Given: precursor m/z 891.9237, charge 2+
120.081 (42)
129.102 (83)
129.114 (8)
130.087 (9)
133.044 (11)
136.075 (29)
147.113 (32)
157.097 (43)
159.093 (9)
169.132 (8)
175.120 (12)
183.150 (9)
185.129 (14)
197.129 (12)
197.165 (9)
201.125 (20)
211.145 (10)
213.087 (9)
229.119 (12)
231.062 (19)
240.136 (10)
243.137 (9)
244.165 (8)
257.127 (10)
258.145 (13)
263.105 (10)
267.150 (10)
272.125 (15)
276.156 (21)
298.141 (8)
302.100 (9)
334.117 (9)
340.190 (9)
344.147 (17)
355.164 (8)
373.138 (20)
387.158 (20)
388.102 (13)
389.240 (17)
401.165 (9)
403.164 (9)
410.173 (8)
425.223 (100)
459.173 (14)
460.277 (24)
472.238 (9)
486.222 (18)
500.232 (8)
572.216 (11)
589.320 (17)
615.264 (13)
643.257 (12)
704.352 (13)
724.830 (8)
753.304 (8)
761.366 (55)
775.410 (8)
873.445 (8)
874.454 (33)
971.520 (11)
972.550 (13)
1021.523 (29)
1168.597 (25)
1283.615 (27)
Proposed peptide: GVDDLDFFIGDEAIEK
Conf.: good, 90%
Molecular formula: C80H119N17O29
Theoretical neutral mass: 1781.8360 Da
Cleavages seen: 13 of 15
Measured neutral mass: 1781.833 Da
Peaks accounted for: immonium F = 120.081, a2 = 129.102, y1-NH3 = 130.087, y1 = 147.113, b2 = 157.097, internal AI = 185.129, internal DL-CO = 201.125, internal DL = 229.119, internal DD = 231.062, y2-H2O = 258.145, internal DF = 263.105, b3 = 272.125, y2 = 276.156, internal GDE = 302.100, internal DDL = 344.147, internal GDEA = 373.138, y3 = 389.240, internal DFF = 410.173, internal DDLD = 459.173, y4 = 460.277, a5 = 472.238, b5 = 500.232, y5 = 589.320, b6 = 615.264, y6 = 704.352, y7 = 761.366, y8 = 874.454, y9 = 1021.523, y10 = 1168.597, y11 = 1283.615

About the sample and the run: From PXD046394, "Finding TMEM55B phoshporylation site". The biological material was derived from Homo sapiens. Sample details: strain: U2OS; material: cells; genotype: TMEM55B wild type-GFP expression (adenovirus); treatment: sodium arsenite; dose: 300 µM; time: 2 h; extract: GFP pull-down, gel band, chymotrypsin digest. For these measurements the instrument was Orbitrap Fusion Lumos and fragmentation was done by HCD.